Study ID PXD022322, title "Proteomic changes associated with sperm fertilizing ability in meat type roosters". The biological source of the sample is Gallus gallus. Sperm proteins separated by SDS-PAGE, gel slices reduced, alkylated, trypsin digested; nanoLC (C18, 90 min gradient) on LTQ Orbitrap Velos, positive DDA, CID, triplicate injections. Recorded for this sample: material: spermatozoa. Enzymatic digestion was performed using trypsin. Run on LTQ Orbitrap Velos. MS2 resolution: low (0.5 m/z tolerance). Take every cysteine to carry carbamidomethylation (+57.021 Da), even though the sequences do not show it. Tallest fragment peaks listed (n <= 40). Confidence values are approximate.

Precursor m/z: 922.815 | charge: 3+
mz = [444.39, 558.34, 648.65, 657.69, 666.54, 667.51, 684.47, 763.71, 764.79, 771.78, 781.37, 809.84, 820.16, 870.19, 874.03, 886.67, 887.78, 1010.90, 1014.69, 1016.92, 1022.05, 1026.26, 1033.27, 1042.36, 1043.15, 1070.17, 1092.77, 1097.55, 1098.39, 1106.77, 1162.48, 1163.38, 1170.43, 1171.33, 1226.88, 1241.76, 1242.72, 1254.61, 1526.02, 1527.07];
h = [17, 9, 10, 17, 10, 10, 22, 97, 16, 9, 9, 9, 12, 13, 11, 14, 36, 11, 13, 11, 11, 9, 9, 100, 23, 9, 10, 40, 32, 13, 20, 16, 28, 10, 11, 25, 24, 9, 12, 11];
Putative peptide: NSLLKQPSEEDPDEGIKDLVDIALK, 99%
Modifications: none
Molecular formula: C120H200N30O44
Monoisotopic mass: 2765.4335 Da
Backbone bonds with an ion: 9 of 24
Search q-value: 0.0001
Protein match: Calaxin (EFCAB1, A0A8V0XEJ2)
Position in protein: 153-177
Precursor neutral mass: 2765.423 Da
Order taken from the database: N1-L3, K5-Q6, P7-D11, P12-D13, E14-I16, D18-D21, I22-A23, L24-K25
Fragment matches: 444.39 is y4+, 886.67 is y8+, 1014.69 is y9+, 657.69 is y12++, 1526.02 is y14+, 763.71 is y14++, 1042.36 is y19++, 1170.43 is y21++, 1226.88 is y22++, 684.47 is b6+, 1241.76 is b11+, 1162.48 is b21++, 1254.61 is b23++, 648.65 is y12-H2O++, 1033.27 is y19-H2O++, 1242.72 is b11+ M+1, 1527.07 is y14+ M+1